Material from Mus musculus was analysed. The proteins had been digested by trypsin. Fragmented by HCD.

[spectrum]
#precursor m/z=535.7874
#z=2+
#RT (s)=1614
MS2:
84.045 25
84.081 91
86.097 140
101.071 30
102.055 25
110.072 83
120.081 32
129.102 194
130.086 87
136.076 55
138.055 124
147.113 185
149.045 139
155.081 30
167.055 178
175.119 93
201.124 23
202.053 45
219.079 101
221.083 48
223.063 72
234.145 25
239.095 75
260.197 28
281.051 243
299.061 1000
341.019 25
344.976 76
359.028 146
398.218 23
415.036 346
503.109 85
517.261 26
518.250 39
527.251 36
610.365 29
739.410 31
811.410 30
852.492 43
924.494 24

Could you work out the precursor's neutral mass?
Take the m/z, subtract 1.00728, multiply what remains by 2, and you get 1069.560 Da.

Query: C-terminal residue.
Lysine, K.

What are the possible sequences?
  AM[Oxidation]IEVINHK [almost certain]

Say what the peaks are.
ion	m/z
y1	147.113
y3	398.218
y5	610.365
y6	739.410
y7	852.492
b2	219.079
y1-H2O	129.102
y1-NH3	130.086
b2-CH4SO	155.081
Imm-E-H2O	84.045
Imm-K-NH3	84.081
Imm-L/I	86.097
Imm-E	102.055
Imm-H	110.072

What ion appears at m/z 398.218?
m/z 398.218 represents y3, namely the last 3 residues (NHK), charge 1+.

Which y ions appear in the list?
y1, y3, y5, y6 and y7.

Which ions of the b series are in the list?
b2.